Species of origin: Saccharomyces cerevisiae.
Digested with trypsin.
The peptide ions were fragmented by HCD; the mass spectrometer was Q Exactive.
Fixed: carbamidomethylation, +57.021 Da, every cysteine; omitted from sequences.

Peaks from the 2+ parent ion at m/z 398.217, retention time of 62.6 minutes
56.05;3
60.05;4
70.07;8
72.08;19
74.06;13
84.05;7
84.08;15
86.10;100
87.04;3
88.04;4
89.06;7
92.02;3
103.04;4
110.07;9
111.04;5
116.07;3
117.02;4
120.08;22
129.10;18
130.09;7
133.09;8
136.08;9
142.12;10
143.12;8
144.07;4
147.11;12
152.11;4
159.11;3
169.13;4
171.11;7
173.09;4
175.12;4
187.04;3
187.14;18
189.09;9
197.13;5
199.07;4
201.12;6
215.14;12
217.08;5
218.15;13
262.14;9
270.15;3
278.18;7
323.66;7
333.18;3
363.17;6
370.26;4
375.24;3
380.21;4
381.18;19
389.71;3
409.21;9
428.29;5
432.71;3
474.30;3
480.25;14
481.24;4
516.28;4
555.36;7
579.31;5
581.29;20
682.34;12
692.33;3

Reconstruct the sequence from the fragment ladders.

Since the precursor at m/z 398.217 has charge 2+, its neutral mass is 794.419 Da.

y-ion ladder, read starting at the C-terminus, from H2O plus a proton (19.018):
y1 147.11: +128.09 = K
y2 262.14: +115.03 = D
y3 409.21: +147.07 = F
y4 480.25: +71.04 = A
y5 581.29: +101.04 = T
y6 682.34: +101.05 = T
Interval from the last y ion to the full peptide (MH+): 113.09 = L/I

It matches LTTAFDK, which is 794.417 Da by calculation. Telling L from I takes more than these masses.

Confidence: 0.99
Fragment annotation: [(147.11, "y1"), (262.14, "y2"), (409.21, "y3"), (480.25, "y4"), (581.29, "y5"), (682.34, "y6"), (215.14, "b2"), (129.10, "y1-H2O"), (130.09, "y1-NH3"), (197.13, "b2-H2O"), (516.28, "b5-H2O"), (187.14, "a2"), (389.71, "parent-NH3²⁺"), (173.09, "TA internal"), (74.06, "imm(T)"), (84.08, "imm(K-NH3)"), (86.10, "imm(L/I)"), (88.04, "imm(D)"), (120.08, "imm(F)")]